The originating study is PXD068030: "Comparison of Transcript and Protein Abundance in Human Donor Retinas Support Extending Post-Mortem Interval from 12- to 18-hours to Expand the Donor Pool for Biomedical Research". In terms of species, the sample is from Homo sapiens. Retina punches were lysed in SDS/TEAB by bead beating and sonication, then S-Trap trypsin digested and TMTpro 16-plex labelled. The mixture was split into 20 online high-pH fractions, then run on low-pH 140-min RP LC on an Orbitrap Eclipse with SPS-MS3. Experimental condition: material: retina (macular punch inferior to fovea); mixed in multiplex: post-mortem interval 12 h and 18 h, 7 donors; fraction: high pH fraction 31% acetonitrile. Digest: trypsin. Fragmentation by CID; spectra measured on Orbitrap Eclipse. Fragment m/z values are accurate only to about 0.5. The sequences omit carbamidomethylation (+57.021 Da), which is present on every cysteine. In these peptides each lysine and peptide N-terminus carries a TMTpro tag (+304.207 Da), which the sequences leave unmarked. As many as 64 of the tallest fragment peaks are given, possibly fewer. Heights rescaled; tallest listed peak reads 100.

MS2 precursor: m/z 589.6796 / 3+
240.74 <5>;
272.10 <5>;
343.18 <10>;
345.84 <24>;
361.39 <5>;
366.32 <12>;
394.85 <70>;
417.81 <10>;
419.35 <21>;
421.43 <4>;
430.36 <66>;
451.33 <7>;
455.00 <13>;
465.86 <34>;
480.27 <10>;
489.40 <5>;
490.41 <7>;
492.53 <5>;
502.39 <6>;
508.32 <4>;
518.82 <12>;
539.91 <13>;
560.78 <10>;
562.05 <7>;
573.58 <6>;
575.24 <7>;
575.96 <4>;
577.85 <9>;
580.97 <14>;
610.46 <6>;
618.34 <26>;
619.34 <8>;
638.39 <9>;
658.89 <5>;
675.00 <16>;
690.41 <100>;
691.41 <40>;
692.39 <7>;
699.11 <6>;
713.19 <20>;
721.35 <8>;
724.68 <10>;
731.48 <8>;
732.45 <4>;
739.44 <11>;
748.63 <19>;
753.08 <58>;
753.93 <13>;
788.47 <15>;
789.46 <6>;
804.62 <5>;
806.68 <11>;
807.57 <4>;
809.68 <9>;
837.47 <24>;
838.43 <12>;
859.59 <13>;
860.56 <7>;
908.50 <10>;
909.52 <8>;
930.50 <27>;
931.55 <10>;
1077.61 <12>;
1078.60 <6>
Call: ALELGAAFPLHAPR
Estimated probability: 0.99
Modified residues: only the fixed ones | Formula: C76[13C]7H132N20[15N]2O20 | Precursor mass error: +0.3 ppm | Matched intensity: 69% | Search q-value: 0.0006 | From protein: Regulator of G-protein signaling 9-binding protein (RGS9BP, Q6ZS82)
Marked peaks:
240.74 <5> <y4 2+>;
272.10 <5> <y2>;
343.18 <10> <y3>;
345.84 <24> <y6 2+>;
361.39 <5> <unknown>;
366.32 <12> <unknown>;
394.85 <70> <b5 2+>;
417.81 <10> <unknown>;
419.35 <21> <y7 2+>;
421.43 <4> <unknown>;
430.36 <66> <b6 2+>;
451.33 <7> <unknown>;
455.00 <13> <y8 2+>;
465.86 <34> <b7 2+>;
480.27 <10> <y4>;
489.40 <5> <b2>;
490.41 <7> <y9 2+>;
492.53 <5> <unknown>;
502.39 <6> <unknown>;
508.32 <4> <unknown>;
518.82 <12> <y10 2+>;
539.91 <13> <unknown>;
560.78 <10> <unknown>;
562.05 <7> <unknown>;
573.58 <6> <unknown>;
575.24 <7> <unknown>;
575.96 <4> <unknown>;
577.85 <9> <unknown>;
580.97 <14> <unknown>;
610.46 <6> <unknown>;
618.34 <26> <b3>;
619.34 <8> <b3 iso1>;
638.39 <9> <unknown>;
658.89 <5> <unknown>;
675.00 <16> <unknown>;
690.41 <100> <y6>;
691.41 <40> <y6 iso1>;
692.39 <7> <unknown>;
699.11 <6> <unknown>;
713.19 <20> <b11 2+>;
721.35 <8> <unknown>;
724.68 <10> <unknown>;
731.48 <8> <b4>;
732.45 <4> <b4 iso1>;
739.44 <11> <b12-H2O 2+>;
748.63 <19> <b12 2+>;
753.08 <58> <unknown>;
753.93 <13> <unknown>;
788.47 <15> <b5>;
789.46 <6> <b5 iso1>;
804.62 <5> <unknown>;
806.68 <11> <unknown>;
807.57 <4> <unknown>;
809.68 <9> <unknown>;
837.47 <24> <y7>;
838.43 <12> <y7 iso1>;
859.59 <13> <b6>;
860.56 <7> <b6 iso1>;
908.50 <10> <y8>;
909.52 <8> <unknown>;
930.50 <27> <b7>;
931.55 <10> <b7 iso1>;
1077.61 <12> <b8>;
1078.60 <6> <b8 iso1>